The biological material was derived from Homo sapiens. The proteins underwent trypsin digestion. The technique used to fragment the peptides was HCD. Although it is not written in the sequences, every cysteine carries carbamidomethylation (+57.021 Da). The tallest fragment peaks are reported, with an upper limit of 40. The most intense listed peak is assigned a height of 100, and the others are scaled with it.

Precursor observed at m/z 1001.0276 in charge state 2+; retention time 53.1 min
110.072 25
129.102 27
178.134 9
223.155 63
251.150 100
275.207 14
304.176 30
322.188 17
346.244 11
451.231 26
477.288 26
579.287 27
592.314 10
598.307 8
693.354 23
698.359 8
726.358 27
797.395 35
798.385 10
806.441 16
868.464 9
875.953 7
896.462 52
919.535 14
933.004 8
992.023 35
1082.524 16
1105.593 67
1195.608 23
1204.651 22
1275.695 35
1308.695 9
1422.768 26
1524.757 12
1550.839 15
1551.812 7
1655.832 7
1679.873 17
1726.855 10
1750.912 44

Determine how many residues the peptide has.
Peptide length = 18 residues.

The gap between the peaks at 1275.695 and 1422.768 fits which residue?
They sit 147.073 apart, and that matches phenylalanine (F) (residue mass 147.068).

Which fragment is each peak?
ion	m/z
y2	275.21
y3	346.24
y4	477.29
y5	592.31
y6	693.35
y7	806.44
y8	919.54
y10	1105.59
y11	1204.65
y12	1275.70
y13	1422.77
y14	1550.84
y15	1679.87
y16	1750.91
y16^2+	875.95
b2	251.15
b3	322.19
b4	451.23
b5	579.29
b6	726.36
b7	797.40
b8	896.46
b10	1082.52
b11	1195.61
b11^2+	598.31
b12	1308.70
b14	1524.76
b15	1655.83
b16	1726.86
y1-H2O	129.10
b3-H2O	304.18
a2	223.16
a6	698.36
a8	868.46
prec-H2O^2+	992.02
H immonium	110.07

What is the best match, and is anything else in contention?
HLAEQFAVGEIITDMAKK (prob. 0.99)